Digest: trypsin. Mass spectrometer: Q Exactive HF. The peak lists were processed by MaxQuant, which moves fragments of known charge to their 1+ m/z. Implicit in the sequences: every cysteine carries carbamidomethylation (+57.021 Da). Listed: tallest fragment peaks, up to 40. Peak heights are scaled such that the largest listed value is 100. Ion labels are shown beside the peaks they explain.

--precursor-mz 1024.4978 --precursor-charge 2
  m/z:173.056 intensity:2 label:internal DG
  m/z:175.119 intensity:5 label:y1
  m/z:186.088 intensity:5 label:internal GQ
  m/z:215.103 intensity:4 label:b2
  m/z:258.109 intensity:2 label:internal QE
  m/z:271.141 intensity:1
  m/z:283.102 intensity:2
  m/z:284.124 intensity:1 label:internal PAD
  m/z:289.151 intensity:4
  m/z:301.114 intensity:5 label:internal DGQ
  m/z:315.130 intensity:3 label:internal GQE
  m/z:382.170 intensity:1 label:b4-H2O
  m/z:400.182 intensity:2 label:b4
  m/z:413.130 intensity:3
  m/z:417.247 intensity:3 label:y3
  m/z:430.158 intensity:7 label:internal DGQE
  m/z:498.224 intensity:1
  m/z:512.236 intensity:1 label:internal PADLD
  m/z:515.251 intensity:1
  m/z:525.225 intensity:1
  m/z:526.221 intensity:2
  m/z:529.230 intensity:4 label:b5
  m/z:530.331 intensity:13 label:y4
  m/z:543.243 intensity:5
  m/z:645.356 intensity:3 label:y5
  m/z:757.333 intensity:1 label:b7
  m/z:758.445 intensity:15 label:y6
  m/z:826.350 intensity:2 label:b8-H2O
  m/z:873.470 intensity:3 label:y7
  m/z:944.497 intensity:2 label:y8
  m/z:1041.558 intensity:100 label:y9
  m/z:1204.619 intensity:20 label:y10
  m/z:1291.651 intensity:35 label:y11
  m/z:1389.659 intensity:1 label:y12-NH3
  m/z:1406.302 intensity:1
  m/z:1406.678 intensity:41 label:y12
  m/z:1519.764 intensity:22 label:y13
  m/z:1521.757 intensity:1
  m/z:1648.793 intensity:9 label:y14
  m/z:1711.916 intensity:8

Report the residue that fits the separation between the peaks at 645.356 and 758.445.
gap=113.089; residue=leucine or isoleucine (L/I); residue mass=113.084

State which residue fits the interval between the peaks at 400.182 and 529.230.
Spacing 129.048 -> glutamate (E), residue mass 129.043.

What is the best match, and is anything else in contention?
VDGQELDSYPADLDILER (99%)

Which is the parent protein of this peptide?
Adenylosuccinate synthetase (BJF96_g2153, A0AA44WPW9), residues 338 to 355; number of other genes with the same peptide: 1.

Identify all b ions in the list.
b2, b4, b5 and b7.